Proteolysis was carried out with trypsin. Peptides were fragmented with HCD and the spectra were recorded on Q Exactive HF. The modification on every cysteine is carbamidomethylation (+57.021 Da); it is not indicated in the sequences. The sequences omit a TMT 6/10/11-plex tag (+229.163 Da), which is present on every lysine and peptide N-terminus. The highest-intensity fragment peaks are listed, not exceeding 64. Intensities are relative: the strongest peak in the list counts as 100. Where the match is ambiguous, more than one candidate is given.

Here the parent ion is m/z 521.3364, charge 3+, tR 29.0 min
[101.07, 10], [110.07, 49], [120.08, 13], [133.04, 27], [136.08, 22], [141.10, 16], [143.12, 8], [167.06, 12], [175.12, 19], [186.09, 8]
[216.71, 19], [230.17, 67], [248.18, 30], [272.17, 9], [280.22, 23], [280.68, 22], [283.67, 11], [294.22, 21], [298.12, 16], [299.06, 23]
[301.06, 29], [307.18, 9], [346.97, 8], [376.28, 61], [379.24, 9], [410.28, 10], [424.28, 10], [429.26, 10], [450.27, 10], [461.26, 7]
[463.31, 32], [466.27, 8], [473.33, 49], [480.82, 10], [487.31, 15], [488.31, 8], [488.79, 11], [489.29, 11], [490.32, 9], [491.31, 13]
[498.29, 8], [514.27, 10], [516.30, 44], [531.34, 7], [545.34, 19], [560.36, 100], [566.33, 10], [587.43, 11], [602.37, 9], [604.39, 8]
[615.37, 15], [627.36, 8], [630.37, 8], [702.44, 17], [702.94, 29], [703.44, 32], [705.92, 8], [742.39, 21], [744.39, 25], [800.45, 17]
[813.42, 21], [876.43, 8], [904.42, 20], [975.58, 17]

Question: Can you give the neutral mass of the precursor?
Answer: 1560.987 Da [(m/z − 1.00728) × 3].

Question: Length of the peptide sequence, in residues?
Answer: 7 amino acid residues.

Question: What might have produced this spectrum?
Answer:
1. KPYLEPK (near certain, 99%)

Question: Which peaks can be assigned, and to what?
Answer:
mz,ion
136.08,immonium Y
230.17,tag ion
294.22,b1^2
376.28,y1
424.28,b3^2
473.33,y2
480.82,b4^2
545.34,b5^2
587.43,b1
602.37,y3
975.58,y6

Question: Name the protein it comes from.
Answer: Ubiquitin carboxyl-terminal hydrolase 4 (Usp4, B2GUZ1), residues 415 to 421; number of other genes with the same peptide: 1.